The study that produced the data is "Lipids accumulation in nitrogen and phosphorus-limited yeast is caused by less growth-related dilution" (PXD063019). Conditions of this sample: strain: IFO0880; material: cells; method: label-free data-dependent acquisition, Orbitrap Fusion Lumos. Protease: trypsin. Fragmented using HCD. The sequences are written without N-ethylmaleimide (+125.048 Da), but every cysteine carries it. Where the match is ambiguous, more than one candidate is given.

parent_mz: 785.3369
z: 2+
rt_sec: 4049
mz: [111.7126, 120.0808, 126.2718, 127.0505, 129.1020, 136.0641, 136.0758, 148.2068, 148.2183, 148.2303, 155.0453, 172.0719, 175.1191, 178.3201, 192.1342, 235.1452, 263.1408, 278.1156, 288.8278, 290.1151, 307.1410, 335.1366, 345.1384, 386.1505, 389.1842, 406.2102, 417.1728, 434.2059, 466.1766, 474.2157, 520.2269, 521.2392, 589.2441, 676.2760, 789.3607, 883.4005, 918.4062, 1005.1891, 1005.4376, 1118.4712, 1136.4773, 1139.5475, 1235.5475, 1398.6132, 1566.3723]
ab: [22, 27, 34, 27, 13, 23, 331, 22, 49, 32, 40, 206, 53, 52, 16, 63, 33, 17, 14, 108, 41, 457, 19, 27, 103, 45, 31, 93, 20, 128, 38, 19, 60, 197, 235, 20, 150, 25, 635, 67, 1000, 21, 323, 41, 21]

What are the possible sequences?
GNYVMSELSDACR
Chance of being right: 99%
Lower-ranked matches: none

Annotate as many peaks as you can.
175.12 [y1], 474.22 [y3], 589.24 [y4], 676.28 [y5], 789.36 [y6], 918.41 [y7], 1005.44 [y8], 1136.48 [y9], 1235.55 [y10], 1398.61 [y11], 172.07 [b2], 335.14 [b3], 434.21 [b4], 386.15 [y2-NH3], 1118.47 [y9-H2O], 155.05 [b2-NH3], 307.14 [a3], 406.21 [a4], 235.15 [internal-YV-CO], 263.14 [internal-YV], 278.12 [internal-NY], 136.08 [imm. Y]